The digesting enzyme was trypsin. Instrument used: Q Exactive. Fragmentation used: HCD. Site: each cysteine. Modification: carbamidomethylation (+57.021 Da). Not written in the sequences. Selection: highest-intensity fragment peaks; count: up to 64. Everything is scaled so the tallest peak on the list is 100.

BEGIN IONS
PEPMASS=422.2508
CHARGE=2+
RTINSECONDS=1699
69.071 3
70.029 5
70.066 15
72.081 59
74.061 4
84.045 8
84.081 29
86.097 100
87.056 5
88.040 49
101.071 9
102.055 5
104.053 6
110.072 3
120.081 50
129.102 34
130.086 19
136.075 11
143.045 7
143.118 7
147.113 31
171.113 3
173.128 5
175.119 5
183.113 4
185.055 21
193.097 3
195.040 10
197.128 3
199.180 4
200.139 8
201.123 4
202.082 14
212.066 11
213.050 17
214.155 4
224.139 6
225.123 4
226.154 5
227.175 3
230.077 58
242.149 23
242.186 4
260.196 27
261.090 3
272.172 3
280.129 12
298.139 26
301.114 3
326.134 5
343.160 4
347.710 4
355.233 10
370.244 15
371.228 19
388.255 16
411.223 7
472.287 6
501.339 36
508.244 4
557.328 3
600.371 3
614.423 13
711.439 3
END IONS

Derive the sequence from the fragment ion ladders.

In neutral form, the 2+ precursor at m/z 422.2508 has a mass of 842.487 Da.

y series read C-terminus first; origin at water plus a proton (19.018):
y1 147.113: +128.095 = K
y2 260.196: +113.083 = L/I
y3 388.255: +128.059 = Q
y4 501.339: +113.084 = L/I
y5 614.423: +113.084 = L/I
End of the y ladder to MH+: 229.07 = tentatively D + N, order unknown

Here is the b series, read from the N-terminus and starting from a proton (1.007):
b2 230.077: +229.070 = tentatively D + N, order unknown
b3 343.160: +113.083 = L/I

Result: [229.070]LLQLK, incomplete where a mass is shown. Leu and Ile weigh the same, so both are written L.

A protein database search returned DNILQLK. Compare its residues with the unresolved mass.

DN weighs 229.070, for the gap of 229.070.
Calculated mass 842.486 Da; observed 842.487 Da.

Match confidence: high
Assignments: immonium L/I at 86.097, b2 at 230.077, a1 at 88.040, y4 at 501.339, y1-H2O at 129.102, y1 at 147.113, immonium K-NH3 at 84.081, y2 at 260.196, int LQ at 242.149, y3-NH3 at 371.228, y1-NH3 at 130.086, b2-NH3 at 213.050, y3 at 388.255, y3-H2O at 370.244, a2 at 202.082, y5 at 614.423, b2-H2O at 212.066, int ILQ at 355.233, immonium Q at 101.071, immonium Q-NH3 at 84.045, immonium N at 87.056, b3-NH3 at 326.134, int LQ-CO at 214.155, int IL-CO at 199.180, b3 at 343.160, y2-H2O at 242.186, int IL at 227.175, y6-NH3 at 711.439